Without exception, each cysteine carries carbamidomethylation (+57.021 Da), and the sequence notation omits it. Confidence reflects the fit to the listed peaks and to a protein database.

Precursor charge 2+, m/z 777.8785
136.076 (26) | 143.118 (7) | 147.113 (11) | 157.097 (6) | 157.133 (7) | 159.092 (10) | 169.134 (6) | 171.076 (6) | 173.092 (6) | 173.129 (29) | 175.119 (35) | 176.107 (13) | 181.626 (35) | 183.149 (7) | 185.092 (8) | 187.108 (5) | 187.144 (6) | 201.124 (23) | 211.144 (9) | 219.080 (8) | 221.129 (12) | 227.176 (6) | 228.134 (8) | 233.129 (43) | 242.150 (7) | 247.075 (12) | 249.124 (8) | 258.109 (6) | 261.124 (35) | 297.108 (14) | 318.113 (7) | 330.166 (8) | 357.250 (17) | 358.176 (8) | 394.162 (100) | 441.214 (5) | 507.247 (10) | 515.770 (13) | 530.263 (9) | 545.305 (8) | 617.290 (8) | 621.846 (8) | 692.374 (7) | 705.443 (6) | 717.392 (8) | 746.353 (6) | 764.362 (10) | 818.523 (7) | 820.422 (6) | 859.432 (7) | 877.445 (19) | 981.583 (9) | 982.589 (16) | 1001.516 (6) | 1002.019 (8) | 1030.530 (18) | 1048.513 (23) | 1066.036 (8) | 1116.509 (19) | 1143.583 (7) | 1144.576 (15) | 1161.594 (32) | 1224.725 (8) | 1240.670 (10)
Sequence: SPPYTAFLGNLPYD
Conf.: 99%
Modifications: none | Explained intensity: 35% | Source protein: Eukaryotic translation initiation factor 4B (Eif4b, G3IH96) | Protein positions: 93-106 | Species: Cricetulus griseus
Peak assignments: 297.108 y2+, 394.162 y3+, 507.247 y4+, 185.092 b2+, 617.290 b6+, 764.362 b7+, 877.445 b8+, 1048.513 b10+, 1161.594 b11+, 746.353 b7-H2O+, 859.432 b8-H2O+, 1143.583 b11-H2O+, 1144.576 b11-NH3+, 157.097 a2+, 358.176 int. PPY, 530.263 int. PPYTA, 136.076 immonium Y

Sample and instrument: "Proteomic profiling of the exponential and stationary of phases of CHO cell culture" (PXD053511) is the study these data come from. The sample was prepared from Cricetulus griseus. Sample details: strain: CHO-K1GS (non-antibody producing); material: cell pellet; medium: CD FortiCHO with 4 mM L-glutamine; treatment: cycloheximide before harvest; dose: 100 µg/ml for 5 min; time: 96 h (exponential phase). The peptides result from digestion with trypsin. The mass spectrometer used was Orbitrap Eclipse, with HCD as the fragmentation method.